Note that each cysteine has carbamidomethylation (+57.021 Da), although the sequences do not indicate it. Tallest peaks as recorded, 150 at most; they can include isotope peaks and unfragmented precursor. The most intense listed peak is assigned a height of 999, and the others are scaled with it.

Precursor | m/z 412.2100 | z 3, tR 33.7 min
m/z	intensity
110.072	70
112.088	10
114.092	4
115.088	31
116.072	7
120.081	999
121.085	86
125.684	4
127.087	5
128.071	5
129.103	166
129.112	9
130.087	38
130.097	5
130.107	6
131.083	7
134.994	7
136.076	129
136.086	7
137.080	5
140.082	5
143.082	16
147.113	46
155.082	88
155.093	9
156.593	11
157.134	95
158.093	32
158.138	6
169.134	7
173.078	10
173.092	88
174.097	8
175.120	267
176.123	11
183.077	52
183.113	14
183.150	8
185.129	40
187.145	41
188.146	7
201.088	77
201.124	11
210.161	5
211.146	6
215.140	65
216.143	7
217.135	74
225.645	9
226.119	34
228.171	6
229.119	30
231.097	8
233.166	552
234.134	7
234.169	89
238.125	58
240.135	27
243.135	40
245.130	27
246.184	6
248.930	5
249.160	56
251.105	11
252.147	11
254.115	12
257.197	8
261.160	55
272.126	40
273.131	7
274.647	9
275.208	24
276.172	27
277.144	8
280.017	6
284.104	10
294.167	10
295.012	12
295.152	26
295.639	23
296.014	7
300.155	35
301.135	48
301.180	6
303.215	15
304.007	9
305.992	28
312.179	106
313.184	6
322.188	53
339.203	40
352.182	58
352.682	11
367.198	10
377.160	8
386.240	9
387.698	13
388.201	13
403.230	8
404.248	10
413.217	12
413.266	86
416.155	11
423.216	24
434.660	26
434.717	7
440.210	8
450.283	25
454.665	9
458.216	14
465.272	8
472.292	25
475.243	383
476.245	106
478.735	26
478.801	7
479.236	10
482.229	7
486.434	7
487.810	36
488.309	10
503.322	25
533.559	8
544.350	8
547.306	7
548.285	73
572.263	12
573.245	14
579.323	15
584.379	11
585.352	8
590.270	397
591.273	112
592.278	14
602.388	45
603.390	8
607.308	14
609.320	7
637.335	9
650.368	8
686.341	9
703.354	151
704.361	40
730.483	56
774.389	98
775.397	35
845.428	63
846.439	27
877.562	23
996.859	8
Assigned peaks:
mz,ion
175.120,y1
312.179,y2
156.593,y2²⁺
475.243,y3
238.125,y3²⁺
590.270,y4
295.639,y4²⁺
703.354,y5
352.182,y5²⁺
774.389,y6
387.698,y6²⁺
845.428,y7
423.216,y7²⁺
261.160,b2
158.093,y1-NH3
294.167,y2-H2O
295.152,y2-NH3
458.216,y3-NH3
572.263,y4-H2O
573.245,y4-NH3
478.735,y8-H2O²⁺
233.166,a2
115.088,internal AA-CO
143.082,internal AA
157.134,internal AL-CO
173.092,internal EA-CO
183.077,internal EA-H2O
185.129,internal AL
201.088,internal EA
201.124,internal LD-CO
215.140,internal IE-CO
229.119,internal LD
243.135,internal IE
254.115,internal EAA-H2O
272.126,internal EAA
300.155,internal ALD
416.155,internal DYH
110.072,imm H
112.088,imm R-NH3
120.081,imm F
136.076,imm Y
121.085,imm F isotope
137.080,imm Y isotope
158.138,internal AL-CO isotope
174.097,internal EA-CO isotope
176.123,y1 isotope
216.143,internal IE-CO isotope
234.169,a2 isotope
273.131,internal EAA isotope
313.184,y2 isotope
352.682,y5²⁺ isotope
388.201,y6²⁺ isotope
476.245,y3 isotope
479.236,y8-H2O²⁺ isotope
591.273,y4 isotope
592.278,y4 2nd isotope
704.361,y5 isotope
775.397,y6 isotope
846.439,y7 isotope
Plausible peptides:
1) FIEAALDYHR [0.90]
Modified residues: none
Molecular formula: C57H83N15O16
Calculated monoisotopic mass: 1233.6142 Da
Error: -4.9 ppm
Source protein: Endophilin-A3 (SH3GL3, Q99963)
Position in protein: 218-227
Order not fixed by the main ion series: F1-I2

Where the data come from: Sample species: Homo sapiens. Frag. method: HCD.